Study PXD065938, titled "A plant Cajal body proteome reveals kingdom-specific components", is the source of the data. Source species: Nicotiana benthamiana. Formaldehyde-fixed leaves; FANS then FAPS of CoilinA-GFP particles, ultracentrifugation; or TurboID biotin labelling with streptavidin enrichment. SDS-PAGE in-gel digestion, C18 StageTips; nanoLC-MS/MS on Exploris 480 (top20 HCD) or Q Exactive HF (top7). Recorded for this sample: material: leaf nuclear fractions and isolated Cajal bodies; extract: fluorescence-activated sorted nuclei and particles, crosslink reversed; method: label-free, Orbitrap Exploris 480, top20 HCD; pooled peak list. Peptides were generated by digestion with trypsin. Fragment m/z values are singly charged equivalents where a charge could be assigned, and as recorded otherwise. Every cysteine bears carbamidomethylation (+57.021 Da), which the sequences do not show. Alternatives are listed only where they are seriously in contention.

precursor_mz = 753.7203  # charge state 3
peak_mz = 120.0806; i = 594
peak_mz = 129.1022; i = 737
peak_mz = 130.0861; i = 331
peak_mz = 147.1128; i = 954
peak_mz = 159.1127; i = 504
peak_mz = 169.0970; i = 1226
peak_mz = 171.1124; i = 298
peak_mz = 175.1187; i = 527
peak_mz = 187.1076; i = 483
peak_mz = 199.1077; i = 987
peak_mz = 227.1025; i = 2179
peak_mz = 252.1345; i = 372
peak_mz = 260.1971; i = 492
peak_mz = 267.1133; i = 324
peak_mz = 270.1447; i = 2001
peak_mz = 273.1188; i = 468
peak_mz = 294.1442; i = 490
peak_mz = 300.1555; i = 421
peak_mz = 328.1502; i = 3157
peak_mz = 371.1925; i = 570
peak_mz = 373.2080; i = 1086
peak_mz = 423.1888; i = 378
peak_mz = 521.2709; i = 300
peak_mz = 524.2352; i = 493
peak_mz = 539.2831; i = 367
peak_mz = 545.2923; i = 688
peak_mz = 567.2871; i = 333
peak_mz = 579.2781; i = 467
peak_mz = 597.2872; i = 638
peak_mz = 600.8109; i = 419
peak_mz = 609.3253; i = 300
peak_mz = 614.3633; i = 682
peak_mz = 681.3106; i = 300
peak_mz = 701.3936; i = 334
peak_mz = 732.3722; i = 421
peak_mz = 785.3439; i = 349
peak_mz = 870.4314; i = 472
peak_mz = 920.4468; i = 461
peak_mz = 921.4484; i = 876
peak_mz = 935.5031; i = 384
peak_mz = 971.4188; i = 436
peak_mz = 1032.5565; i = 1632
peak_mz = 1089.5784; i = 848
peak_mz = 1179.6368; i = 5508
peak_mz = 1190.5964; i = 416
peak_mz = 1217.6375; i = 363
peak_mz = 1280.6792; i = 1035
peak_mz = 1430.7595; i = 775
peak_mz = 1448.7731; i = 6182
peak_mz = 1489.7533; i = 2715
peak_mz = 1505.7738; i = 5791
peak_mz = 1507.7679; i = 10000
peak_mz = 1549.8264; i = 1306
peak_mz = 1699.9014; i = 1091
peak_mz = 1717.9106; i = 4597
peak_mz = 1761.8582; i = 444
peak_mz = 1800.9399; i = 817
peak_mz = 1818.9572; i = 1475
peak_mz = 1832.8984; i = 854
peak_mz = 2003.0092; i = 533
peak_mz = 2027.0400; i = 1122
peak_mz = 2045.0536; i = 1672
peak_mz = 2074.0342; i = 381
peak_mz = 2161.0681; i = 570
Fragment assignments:
y1	147.1128
y2	260.1971
y10	1179.6368
y11	1280.6792
y13	1448.7731
y14	1549.8264
y16	1717.9106
y17	1818.9572
y19	2045.0536
y1-H2O	129.1022
y1-NH3	130.0861
y13-H2O	1430.7595
y16-H2O	1699.9014
y17-H2O	1800.9399
y19-H2O	2027.0400
b3-H2O	294.1442
b4-H2O	423.1888
b5-H2O	524.2352
a2	187.1076
internal TPA-H2O	252.1345
internal TPA	270.1447
internal TPT	300.1555
internal TPE	328.1502
internal TPAT	371.1925
internal PATPAT	539.2831
internal PETPAT	597.2872
Peptide: [+42.0106]-ATPETPATPATPTENHEIVLK - 90%
Precursor mass error: -1.8 ppm
Matched intensity: 48%
Bond coverage: 9 of 20
Protein match: Zinc finger BED domain-containing protein DAYSLEEPER (LOC107820186, A0A1S4CLT6)
Location: 2-22
Measured neutral mass: 2258.139 Da
Order not shown by the fragments: A1-T2, P3-E4, P6-A7, P9-A10, P12-V19